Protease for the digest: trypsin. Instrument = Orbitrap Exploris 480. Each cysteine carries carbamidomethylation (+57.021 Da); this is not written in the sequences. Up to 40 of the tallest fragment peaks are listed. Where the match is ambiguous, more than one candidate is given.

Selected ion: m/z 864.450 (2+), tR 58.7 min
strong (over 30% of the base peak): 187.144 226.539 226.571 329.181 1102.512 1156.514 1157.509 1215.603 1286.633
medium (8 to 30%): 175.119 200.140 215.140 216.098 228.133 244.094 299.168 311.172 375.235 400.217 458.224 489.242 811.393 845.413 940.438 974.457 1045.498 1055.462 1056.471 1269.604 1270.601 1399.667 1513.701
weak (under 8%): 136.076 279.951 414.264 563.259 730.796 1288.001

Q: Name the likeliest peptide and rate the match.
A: ITNIALGAELQDENAR (confident, 99%)

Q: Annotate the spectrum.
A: 175.12 -> y1; 187.14 -> a2; 200.14 -> int NI-CO; 215.14 -> b2; 216.10 -> int TN; 228.13 -> int NI; 244.09 -> int QD; 311.17 -> b3-H2O; 329.18 -> b3; 400.22 -> int TNIA; 489.24 -> y4; 845.41 -> y7; 974.46 -> y8; 1045.50 -> y9; 1102.51 -> y10; 1215.60 -> y11; 1269.60 -> y12-NH3; 1286.63 -> y12

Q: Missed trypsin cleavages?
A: No missed cleavages.

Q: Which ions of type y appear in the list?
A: y1, y4, y7, y8, y9, y10, y11 and y12.

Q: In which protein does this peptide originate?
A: FK506-binding protein (FOMPIDRAFT_1024919, S8DYZ1, Fomitopsis schrenkii), residues 30 to 45.

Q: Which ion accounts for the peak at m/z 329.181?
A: Identity of m/z 329.181: b3 - the first 3 residues (ITN), charge 1+.